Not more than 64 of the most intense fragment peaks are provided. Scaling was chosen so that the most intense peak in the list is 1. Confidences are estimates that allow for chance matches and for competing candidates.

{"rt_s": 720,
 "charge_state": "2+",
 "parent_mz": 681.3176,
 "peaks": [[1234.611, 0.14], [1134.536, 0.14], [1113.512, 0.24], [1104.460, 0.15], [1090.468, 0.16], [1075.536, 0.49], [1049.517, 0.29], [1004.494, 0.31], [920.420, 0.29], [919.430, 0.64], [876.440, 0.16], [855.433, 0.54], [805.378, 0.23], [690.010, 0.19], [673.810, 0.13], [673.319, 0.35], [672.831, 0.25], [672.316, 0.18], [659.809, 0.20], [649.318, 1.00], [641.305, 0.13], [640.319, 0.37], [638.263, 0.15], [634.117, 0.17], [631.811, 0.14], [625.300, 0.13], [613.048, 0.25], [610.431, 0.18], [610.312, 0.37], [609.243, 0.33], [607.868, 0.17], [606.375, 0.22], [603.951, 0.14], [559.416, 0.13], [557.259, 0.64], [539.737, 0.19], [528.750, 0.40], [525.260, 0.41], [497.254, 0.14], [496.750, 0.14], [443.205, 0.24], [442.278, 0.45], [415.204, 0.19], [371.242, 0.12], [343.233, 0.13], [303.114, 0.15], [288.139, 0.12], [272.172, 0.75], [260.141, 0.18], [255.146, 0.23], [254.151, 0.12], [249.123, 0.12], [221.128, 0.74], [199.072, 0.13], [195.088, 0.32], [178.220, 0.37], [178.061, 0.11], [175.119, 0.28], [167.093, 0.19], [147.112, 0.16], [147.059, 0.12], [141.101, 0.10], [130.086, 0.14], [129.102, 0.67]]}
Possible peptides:
- TFGHNTM[Oxidation]DAVPR (secure, 99%)
Mods: oxidation on M7
Chemical formula: C57H88N18O19S
Bond coverage: 7 of 11
From protein: Solute carrier family 12 member 2 (SLC12A2, P55011)
Protein positions: 212-223
Protein's organism: Homo sapiens
Residues the ladder does not order: T1-F2, N5-D8
Assignments: 649.318 is p-CH4SO 2+; 272.172 is y2; 221.128 is a2; 919.430 is y8; 557.259 is y10 2+; 855.433 is y8-CH4SO; 442.278 is y4; 525.260 is y10-CH4SO 2+; 528.750 is y9 2+; 1049.517 is y10-CH4SO; 175.119 is y1; 443.205 is b4; 1113.512 is y10; 255.146 is y2-NH3; 672.316 is p-H2O 2+; 1090.468 is b10; 497.254 is y9-CH4SO 2+ 13C; 496.750 is y9-CH4SO 2+; 249.123 is b2; 371.242 is y3

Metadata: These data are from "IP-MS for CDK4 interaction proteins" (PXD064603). The sample analysed here came from Homo sapiens. The sample was digested using trypsin. MS2 spectra: HCD, acquired on Orbitrap Fusion Lumos.